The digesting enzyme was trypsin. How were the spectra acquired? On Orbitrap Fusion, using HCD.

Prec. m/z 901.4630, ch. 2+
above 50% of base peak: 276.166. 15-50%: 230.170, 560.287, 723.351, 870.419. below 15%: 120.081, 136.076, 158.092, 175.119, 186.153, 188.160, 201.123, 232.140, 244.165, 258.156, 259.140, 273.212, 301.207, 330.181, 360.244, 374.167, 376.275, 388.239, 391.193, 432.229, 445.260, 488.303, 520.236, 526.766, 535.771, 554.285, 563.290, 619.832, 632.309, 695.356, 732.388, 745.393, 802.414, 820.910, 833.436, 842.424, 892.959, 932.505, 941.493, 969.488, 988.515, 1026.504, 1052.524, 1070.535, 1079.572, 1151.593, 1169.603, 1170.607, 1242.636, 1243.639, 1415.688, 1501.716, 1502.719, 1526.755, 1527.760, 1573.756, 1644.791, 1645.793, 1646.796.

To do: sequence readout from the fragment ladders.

For the precursor at m/z 901.4630 in charge state 2+, the neutral mass is 1800.911 Da.

y series from the C-terminal end, starting value H2O + H+ (19.018):
y1 175.119: +156.101 = R
y2 276.166: +101.047 = T
y3 391.193: +115.027 = D
y4 520.236: +129.043 = E
y6 732.388: +212.152 = a gap consistent with L/I + V
y7 833.436: +101.048 = T
y8 932.505: +99.069 = V
y9 1079.572: +147.067 = F
y10 1242.636: +163.064 = Y
y(n) 1501.716: +259.080 = a gap consistent with M + Q
Difference between MH+ and the last y ion: 300.20 = A with the terminal +229.16

b-ion ladder, read starting at the N-terminus, from a single proton (1.007):
b1 301.207: +300.200 = A with the terminal +229.16
b2 388.239: +87.032 = S
b3 445.260: +57.021 = G
b4 560.287: +115.027 = D
b5 723.351: +163.064 = Y
b6 870.419: +147.068 = F
b7 969.488: +99.069 = V
b8 1070.535: +101.047 = T
b9 1169.603: +99.068 = V
b(n) 1526.755: +357.152 = a gap (residues unknown)
The whole peptide (MH+ - H2O) lies 257.15 above the last b ion, matching a gap consistent with R + T

From b 1169.603, y 520.236 and the neutral mass: 113.09 = L/I

The match is (tmt)-ASGDYFVTVIEDTR (calculated mass 1800.910 Da). The steps do not tell L from I, so the letters chosen there are not shown by the ladders.

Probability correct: 99%
What each peak is: 175.12 is y1 | 276.17 is y2 | 391.19 is y3 | 520.24 is y4 | 732.39 is y6 | 833.44 is y7 | 932.51 is y8 | 1079.57 is y9 | 1242.64 is y10 | 1501.72 is y13 | 301.21 is b1 | 388.24 is b2 | 445.26 is b3 | 560.29 is b4 | 723.35 is b5 | 870.42 is b6 | 969.49 is b7 | 1070.54 is b8 | 1169.60 is b9 | 1526.76 is b12 | 158.09 is y1-NH3 | 258.16 is y2-H2O | 259.14 is y2-NH3 | 374.17 is y3-NH3 | 1052.52 is b8-H2O | 1151.59 is b9-H2O | 273.21 is a1 | 360.24 is a2 | 695.36 is a5 | 842.42 is a6 | 941.49 is a7 | 201.12 is internal VT | 120.08 is F immonium | 136.08 is Y immonium | 230.17 is whole tag | 1170.61 is b9 M+1 | 1243.64 is y10 M+1 | 1502.72 is y13 M+1 | 1527.76 is b12 M+1